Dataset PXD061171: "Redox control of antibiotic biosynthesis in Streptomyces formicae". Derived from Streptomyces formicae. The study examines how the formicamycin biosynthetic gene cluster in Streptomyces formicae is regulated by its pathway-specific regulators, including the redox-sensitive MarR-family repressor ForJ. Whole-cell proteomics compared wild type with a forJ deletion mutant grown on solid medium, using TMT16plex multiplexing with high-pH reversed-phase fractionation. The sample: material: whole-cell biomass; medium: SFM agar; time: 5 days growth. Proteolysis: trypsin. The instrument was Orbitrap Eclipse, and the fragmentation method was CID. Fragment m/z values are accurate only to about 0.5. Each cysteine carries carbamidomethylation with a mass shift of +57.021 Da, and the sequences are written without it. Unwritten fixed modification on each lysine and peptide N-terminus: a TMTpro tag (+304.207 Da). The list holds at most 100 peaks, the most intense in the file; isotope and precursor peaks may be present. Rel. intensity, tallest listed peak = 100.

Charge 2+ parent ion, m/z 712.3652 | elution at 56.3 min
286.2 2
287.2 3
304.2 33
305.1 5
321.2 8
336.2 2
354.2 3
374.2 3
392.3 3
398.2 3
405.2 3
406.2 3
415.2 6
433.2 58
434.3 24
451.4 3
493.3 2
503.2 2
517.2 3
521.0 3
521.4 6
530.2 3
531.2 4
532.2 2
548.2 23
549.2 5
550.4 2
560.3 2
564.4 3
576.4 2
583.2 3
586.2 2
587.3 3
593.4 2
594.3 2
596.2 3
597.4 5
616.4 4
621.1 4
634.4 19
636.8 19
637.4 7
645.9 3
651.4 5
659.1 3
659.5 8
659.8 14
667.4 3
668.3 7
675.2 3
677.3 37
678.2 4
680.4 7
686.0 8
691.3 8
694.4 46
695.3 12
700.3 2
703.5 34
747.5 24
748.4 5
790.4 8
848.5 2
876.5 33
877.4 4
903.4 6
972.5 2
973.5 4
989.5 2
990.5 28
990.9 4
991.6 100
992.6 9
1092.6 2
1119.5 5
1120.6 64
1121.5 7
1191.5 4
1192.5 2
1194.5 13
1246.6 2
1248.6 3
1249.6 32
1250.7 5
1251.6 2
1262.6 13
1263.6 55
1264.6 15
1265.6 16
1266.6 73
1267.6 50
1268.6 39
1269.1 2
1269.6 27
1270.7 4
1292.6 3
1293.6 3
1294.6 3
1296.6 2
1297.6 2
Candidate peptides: {"ESLIEDEER": "high"}
Mods: only the fixed ones
Calculated monoisotopic mass: 1422.7163 Da
Mass error: -0.3 ppm
Bond coverage: 8 of 8
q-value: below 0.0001
Observed mass: 1422.716 Da
Fragment matches: y(2)-H2O+ 286.2; y(2)-NH3+ 287.2; y(2)+ 304.2; y(3)-H2O+ 415.2; y(3)+ 433.2; b(1)+ 434.3; a(2)+ 493.3; b(2)-H2O+ 503.2; b(2)+ 521.4; y(4)-H2O+ 530.2; y(4)-NH3+ 531.2; y(4)+ 548.2; y(4)+ isotope 549.2; b(3)-H2O+ 616.4; b(3)+ 634.4; y(5)+ 677.3; y(5)+ isotope 678.2; precursor-H2O++ 703.5; b(4)+ 747.5; b(4)+ isotope 748.4; y(6)+ 790.4; b(5)+ 876.5; b(5)+ isotope 877.4; y(7)+ 903.4; y(8)-H2O+ 972.5; y(8)+ 990.5; b(6)+ 991.6; b(6)+ isotope 992.6; a(7)+ 1092.6; b(7)+ 1120.6; b(7)+ isotope 1121.5; b(8)+ 1249.6; b(8)+ isotope 1250.7